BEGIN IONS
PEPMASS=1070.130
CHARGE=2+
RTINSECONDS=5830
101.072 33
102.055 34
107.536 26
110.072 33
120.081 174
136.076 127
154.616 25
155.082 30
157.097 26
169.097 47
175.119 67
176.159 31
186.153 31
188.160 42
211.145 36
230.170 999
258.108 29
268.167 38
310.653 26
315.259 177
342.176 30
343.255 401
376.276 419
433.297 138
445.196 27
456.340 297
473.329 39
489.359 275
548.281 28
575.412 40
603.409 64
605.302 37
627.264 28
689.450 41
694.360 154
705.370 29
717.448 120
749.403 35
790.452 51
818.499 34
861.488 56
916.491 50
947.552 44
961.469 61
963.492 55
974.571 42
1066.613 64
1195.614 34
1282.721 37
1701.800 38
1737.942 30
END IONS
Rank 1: [+229.1629]-LLFNTFTVLAGEDLK[+229.1629]
Assignment confidence: 99%
Close rivals: nothing close
Modified residues: a TMT 6/10/11-plex tag on the N-terminus and a TMT 6/10/11-plex tag on K15
Elemental formula: C95[13C]8H165N19[15N]2O27
Matched intensity: 70%
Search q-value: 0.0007
Taxon: Mus musculus
Neutral mass: 2138.245 Da
Residues whose order the peaks leave open: F6-T7, G11-D13
Matched peaks: {"376.28": "y1", "489.36": "y2", "790.45": "y5", "861.49": "y6", "974.57": "y7", "343.26": "b1", "456.34": "b2", "603.41": "b3", "717.45": "b4", "818.50": "b5", "1066.61": "b7", "947.55": "b6-H2O", "315.26": "a1", "575.41": "a3", "689.45": "a4", "258.11": "int(AGE)", "102.06": "immonium E", "120.08": "immonium F", "230.17": "intact tag"}

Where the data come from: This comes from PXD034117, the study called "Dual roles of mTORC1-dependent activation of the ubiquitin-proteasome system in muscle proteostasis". Source species: Mus musculus. Sample conditions: material: skeletal muscle. Digestion enzyme: trypsin. The mass spectrometer was Q Exactive HF.